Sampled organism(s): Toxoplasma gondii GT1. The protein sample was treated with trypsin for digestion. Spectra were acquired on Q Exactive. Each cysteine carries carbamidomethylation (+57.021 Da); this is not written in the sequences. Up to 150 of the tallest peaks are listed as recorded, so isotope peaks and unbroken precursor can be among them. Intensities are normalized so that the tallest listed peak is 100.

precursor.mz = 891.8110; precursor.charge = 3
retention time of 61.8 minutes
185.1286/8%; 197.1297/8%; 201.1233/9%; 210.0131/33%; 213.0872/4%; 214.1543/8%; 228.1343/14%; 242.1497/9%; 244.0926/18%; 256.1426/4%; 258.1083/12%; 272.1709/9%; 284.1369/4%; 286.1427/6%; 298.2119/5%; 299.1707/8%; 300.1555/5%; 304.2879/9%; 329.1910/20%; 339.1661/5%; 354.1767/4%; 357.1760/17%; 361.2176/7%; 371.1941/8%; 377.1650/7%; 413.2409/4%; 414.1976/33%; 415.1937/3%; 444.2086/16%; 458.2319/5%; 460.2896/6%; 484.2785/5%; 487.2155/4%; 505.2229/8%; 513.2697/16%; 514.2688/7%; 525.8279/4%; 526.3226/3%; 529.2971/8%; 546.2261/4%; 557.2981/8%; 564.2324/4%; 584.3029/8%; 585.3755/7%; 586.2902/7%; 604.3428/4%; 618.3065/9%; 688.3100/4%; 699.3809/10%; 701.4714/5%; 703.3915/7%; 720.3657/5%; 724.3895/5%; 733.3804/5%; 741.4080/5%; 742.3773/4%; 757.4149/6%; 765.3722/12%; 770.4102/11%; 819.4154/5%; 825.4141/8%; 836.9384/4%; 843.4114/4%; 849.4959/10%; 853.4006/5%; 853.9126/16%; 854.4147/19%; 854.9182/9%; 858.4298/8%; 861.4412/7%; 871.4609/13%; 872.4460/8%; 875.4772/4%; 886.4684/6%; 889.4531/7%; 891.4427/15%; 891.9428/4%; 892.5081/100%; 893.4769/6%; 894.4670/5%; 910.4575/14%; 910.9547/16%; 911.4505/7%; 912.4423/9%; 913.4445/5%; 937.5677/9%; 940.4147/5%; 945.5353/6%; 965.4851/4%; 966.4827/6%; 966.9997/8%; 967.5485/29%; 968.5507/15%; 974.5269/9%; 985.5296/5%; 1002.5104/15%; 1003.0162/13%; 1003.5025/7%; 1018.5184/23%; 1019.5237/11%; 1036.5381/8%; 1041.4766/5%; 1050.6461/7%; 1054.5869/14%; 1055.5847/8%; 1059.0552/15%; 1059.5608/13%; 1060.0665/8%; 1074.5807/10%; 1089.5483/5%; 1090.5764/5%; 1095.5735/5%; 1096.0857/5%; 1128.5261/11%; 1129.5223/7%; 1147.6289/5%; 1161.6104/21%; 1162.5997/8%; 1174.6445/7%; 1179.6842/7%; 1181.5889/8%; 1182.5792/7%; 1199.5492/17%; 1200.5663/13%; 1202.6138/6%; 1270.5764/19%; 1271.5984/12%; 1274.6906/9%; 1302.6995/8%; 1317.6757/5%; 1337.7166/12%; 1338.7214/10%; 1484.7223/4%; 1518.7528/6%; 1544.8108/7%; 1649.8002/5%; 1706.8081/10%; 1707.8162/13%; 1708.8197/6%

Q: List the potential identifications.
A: SLQDIIAILGMDELSEEDKLVVSR
Certainty: 99%
Not ruled out: none close

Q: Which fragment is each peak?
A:
361.2176 y(3) +VSR
460.2896 y(4) +V
701.4714 y(6) +KL
945.5353 y(8) +ED
1074.5807 y(9) +E
1161.6104 y(10) +S
1274.6906 y(11) +L
1518.7528 y(13) +DE
1649.8002 y(14) +M
825.4141 y(14)++
1706.8081 y(15) +G
853.9126 y(15)++
910.4575 y(16)++ +L
966.9997 y(17)++ +I
1002.5104 y(18)++ +A
1059.0552 y(19)++ +I
201.1233 b(2) +SL
444.2086 b(4) +QD
557.2981 b(5) +I
741.4080 b(7) +IA
724.3895 b(7)-NH3
529.2971 a(5)
298.2119 internal IIA
357.1760 internal LQD
413.2409 internal DIIA
854.4147 y(15)++ isotope
854.9182 y(15)++ 2nd isotope
910.9547 y(16)++ isotope
911.4505 y(16)++ 2nd isotope
1003.0162 y(18)++ isotope
1059.5608 y(19)++ isotope
1060.0665 y(19)++ 2nd isotope
1707.8162 y(15) isotope
1708.8197 y(15) 2nd isotope

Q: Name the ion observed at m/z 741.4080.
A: m/z 741.4080 is due to b(7), that is, the first 7 residues (SLQDIIA), charge 1+.

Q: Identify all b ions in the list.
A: b2, b4, b5 and b7.